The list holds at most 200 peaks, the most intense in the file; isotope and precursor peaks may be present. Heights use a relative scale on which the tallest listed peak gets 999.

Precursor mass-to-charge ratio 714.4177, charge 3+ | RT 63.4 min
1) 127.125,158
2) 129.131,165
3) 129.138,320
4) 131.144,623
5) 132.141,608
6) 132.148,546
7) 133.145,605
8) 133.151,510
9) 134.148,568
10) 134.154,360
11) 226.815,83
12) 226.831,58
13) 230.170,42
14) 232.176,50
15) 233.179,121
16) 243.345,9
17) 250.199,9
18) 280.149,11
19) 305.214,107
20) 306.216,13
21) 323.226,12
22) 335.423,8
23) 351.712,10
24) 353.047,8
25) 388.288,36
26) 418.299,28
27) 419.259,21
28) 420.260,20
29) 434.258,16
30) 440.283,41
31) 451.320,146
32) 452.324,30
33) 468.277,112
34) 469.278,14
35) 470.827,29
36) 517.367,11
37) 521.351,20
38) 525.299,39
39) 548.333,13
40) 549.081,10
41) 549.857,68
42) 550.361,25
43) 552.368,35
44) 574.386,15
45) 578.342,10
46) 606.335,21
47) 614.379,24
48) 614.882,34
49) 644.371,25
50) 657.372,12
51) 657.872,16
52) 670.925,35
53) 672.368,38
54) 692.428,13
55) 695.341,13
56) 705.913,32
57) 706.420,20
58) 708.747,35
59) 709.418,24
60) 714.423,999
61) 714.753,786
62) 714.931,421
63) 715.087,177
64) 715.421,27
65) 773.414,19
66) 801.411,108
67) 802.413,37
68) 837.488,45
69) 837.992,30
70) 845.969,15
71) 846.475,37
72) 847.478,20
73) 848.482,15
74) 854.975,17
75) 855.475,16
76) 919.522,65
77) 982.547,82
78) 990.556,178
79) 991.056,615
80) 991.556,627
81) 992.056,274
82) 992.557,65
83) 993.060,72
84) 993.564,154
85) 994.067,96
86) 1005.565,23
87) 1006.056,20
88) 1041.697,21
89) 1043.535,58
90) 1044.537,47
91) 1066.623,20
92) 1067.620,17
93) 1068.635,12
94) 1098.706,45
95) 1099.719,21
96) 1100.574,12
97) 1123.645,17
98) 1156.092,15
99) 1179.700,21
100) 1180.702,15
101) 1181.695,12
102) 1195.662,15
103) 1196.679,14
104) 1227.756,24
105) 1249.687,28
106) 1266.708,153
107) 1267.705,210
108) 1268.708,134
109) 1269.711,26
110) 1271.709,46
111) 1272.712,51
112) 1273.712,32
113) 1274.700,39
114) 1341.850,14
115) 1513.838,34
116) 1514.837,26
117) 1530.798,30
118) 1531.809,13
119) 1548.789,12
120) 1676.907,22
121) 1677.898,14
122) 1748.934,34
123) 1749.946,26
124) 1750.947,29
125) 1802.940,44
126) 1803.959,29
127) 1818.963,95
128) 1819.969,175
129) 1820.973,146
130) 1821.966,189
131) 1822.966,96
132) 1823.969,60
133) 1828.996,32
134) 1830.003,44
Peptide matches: {"[TMTpro]-YGFEIEGTGK[TMTpro]K[TMTpro]": "confident"}
Mods: a TMTpro tag on the N-terminus, a TMTpro tag on K10 and a TMTpro tag on K11; Elemental formula: C80[13C]21H160N16[15N]6O27; Theoretical neutral mass: 2140.2350 Da; Error: -1.7 ppm; Measured neutral mass: 2140.231 Da
Marked peaks:
* 127.125 = tag reporter
* 129.131 = tag reporter
* 129.138 = tag reporter
* 131.144 = tag reporter
* 132.141 = tag reporter
* 132.148 = tag reporter
* 133.145 = tag reporter
* 133.151 = tag reporter
* 134.148 = tag reporter
* 134.154 = tag reporter
* 305.214 = whole tag
* 306.216 = whole tag iso1
* 440.283 = a1
* 451.320 = y1
* 452.324 = y1 iso1
* 468.277 = b1
* 469.278 = b1 iso1
* 470.827 = y3(2+)
* 521.351 = y4(2+)
* 525.299 = b2
* 549.857 = y5(2+)
* 550.361 = y5(2+) iso1
* 614.379 = y6(2+)
* 614.882 = y6(2+) iso1
* 644.371 = a3
* 670.925 = y7(2+)
* 672.368 = b3
* 708.747 = parent-NH3(3+)
* 714.423 = parent(3+)
* 714.753 = parent(3+) iso1
* 715.087 = parent(3+) iso2
* 715.421 = parent(3+) iso3
* 773.414 = a4
* 801.411 = b4
* 802.413 = b4 iso1
* 837.488 = y10(2+)
* 837.992 = y10(2+) iso1
* 845.969 = b10(2+)
* 1041.697 = y4
* 1043.535 = b6
* 1044.537 = b6 iso1
* 1098.706 = y5
* 1100.574 = b7
* 1227.756 = y6

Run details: The digest was prepared with trypsin. These spectra were measured on Orbitrap Fusion Lumos.